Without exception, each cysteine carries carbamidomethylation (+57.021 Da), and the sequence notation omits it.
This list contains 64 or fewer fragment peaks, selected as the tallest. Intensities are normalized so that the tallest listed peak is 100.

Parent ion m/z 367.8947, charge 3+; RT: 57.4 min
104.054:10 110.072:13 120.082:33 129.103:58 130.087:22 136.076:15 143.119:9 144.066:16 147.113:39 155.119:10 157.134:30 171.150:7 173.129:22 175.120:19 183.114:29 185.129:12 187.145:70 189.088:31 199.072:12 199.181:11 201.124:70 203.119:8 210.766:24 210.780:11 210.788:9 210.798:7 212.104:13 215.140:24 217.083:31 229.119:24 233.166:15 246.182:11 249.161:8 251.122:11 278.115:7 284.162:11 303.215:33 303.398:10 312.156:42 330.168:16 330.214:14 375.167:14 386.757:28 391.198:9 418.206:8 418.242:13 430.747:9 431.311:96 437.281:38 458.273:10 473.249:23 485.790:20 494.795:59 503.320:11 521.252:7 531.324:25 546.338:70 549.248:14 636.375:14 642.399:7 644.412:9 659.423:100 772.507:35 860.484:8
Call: LDTLLDKRK (confident)
Modifications: none | Cleavages seen: 8 of 8 | From protein: Adenylate kinase 2 (Ak2, Q9U915) | Protein positions: 114-122 | Organism: Drosophila melanogaster | Measured neutral mass: 1100.662 Da | Residues whose order the peaks leave open: none
What each peak is:
* 129.103 = y1-H2O
* 130.087 = y1-NH3
* 147.113 = y1
* 187.145 = internal TL-CO
* 189.088 = internal DT-CO
* 199.072 = internal DT-H2O
* 201.124 = a2
* 215.140 = internal TL
* 217.083 = internal DT
* 229.119 = b2
* 303.215 = y2
* 312.156 = b3-H2O
* 330.168 = b3
* 330.214 = y5^2
* 386.757 = y6^2
* 431.311 = y3
* 437.281 = y7^2
* 485.790 = y8-H2O^2
* 494.795 = y8^2
* 546.338 = y4
* 642.399 = y5-NH3
* 659.423 = y5
* 772.507 = y6

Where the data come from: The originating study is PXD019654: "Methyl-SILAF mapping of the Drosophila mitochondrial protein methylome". organism=Drosophila melanogaster. Proteins were subjected to digestion with trypsin. The fragmentation method was HCD.